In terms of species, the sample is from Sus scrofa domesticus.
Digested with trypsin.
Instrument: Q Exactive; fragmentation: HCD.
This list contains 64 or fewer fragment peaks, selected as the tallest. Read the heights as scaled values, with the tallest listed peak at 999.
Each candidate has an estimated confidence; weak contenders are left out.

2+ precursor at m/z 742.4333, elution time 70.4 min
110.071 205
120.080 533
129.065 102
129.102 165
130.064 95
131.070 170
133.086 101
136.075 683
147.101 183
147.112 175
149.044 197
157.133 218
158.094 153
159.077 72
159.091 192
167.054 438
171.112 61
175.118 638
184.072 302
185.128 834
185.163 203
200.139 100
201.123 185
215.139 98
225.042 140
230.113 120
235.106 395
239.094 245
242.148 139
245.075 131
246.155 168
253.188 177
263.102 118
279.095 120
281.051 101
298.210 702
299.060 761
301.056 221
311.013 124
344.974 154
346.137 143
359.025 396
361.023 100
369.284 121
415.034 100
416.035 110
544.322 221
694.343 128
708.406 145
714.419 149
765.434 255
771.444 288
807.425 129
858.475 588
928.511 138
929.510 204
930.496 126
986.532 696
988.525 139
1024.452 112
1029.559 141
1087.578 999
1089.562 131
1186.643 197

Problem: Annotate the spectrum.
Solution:
175.118,y1
246.155,y2
544.322,y6
714.419,y8
771.444,y9
858.475,y10
929.510,y11
986.532,y12
1087.578,y13
1186.643,y14
185.128,b2
298.210,b3
158.094,y1-NH3
157.133,a2
230.113,int(TGA)
242.148,int(IGA)

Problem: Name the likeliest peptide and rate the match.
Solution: {"LALVTGASGGIGAAVAR": "firm"}

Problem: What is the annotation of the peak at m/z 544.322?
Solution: The peak at m/z 544.322 comes from y6, that is, the last 6 residues (GAAVAR), charge 1+.

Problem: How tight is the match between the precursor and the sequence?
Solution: The expected m/z is 742.4332, making the error +0.1 ppm.